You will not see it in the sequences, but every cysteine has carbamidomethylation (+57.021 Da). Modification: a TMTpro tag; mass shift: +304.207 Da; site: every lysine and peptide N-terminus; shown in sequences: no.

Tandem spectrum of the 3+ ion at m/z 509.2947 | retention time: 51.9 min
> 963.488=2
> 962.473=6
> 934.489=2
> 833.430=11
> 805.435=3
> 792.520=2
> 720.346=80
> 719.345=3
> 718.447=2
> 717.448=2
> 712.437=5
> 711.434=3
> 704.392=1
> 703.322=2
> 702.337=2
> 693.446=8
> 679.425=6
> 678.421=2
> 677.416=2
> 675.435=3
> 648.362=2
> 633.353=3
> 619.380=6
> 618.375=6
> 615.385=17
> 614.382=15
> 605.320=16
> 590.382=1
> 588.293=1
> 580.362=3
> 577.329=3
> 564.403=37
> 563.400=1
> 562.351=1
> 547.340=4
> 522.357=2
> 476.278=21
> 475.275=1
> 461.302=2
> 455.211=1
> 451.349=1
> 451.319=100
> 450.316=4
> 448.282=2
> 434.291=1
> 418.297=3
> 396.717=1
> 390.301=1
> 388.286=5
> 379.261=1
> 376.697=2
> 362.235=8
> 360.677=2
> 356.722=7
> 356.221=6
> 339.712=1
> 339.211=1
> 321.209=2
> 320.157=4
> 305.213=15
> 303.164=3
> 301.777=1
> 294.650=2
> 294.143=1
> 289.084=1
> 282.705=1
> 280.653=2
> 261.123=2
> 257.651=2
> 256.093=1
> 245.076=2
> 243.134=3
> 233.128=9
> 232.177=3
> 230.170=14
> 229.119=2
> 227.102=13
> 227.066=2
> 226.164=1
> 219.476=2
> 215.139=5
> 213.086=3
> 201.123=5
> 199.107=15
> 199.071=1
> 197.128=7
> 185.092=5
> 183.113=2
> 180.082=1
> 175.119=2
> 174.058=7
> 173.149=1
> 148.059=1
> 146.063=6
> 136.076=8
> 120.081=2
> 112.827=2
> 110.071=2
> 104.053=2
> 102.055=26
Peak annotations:
451.319  y1
226.164  y1^2
564.403  y2
282.705  y2^2
693.446  y3
362.235  b1
476.278  b2
605.320  b3
720.346  b4
833.430  b5
962.473  b6
434.291  y1-17
675.435  y3-18
588.293  b3-17
702.337  b4-18
703.322  b4-17
448.282  a2
577.329  a3
805.435  a5
201.123  internal-DL-28
215.139  internal-LE-28
227.066  internal-ED-18
229.119  internal-DL
243.134  internal-LE
245.076  internal-ED
102.055  immonium E
305.213  intact tag
Sequence: GNEDLELK [99%]
PTMs: only the fixed ones; Formula: C54[13C]14H114N12[15N]4O22; Share of listed intensity explained: 59%; Backbone bonds with an ion: 7 of 7; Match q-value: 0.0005; Neutral mass: 1524.862 Da

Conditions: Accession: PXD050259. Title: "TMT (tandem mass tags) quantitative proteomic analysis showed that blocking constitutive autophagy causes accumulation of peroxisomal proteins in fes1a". The biological source of the sample is Arabidopsis thaliana. Sample conditions: material: seedlings; medium: MS solid medium. Protease for the digest: trypsin. Precursors were fragmented using HCD; instrument: Q Exactive HF.